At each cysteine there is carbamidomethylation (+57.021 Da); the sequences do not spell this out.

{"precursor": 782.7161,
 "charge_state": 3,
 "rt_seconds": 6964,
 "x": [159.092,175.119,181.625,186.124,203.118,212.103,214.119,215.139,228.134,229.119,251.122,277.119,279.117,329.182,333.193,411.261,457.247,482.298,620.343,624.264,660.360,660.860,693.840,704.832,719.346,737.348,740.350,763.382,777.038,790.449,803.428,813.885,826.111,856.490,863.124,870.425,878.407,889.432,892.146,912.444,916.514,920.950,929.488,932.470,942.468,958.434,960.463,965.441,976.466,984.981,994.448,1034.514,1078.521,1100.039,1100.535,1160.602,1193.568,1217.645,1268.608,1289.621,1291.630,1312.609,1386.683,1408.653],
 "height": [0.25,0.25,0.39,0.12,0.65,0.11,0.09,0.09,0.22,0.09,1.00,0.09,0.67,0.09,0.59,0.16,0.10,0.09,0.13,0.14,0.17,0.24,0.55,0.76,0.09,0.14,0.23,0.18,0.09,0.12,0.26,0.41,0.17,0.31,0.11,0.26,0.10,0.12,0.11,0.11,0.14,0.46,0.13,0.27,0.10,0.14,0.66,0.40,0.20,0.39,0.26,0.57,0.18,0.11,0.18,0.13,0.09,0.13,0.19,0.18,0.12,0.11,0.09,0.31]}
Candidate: no peptide assigned

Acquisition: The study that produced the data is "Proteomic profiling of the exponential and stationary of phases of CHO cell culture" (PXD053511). Organism: Cricetulus griseus. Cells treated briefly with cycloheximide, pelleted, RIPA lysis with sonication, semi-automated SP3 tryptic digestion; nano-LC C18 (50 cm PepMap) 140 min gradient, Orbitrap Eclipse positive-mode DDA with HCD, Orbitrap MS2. Recorded for this sample: strain: CHO-K1GS (non-antibody producing); material: cell pellet; medium: CD FortiCHO with 4 mM L-glutamine; treatment: cycloheximide before harvest; dose: 100 µg/ml for 5 min; time: 96 h (exponential phase). Digestion enzyme: trypsin. Instrument = Orbitrap Eclipse; fragmentation = HCD.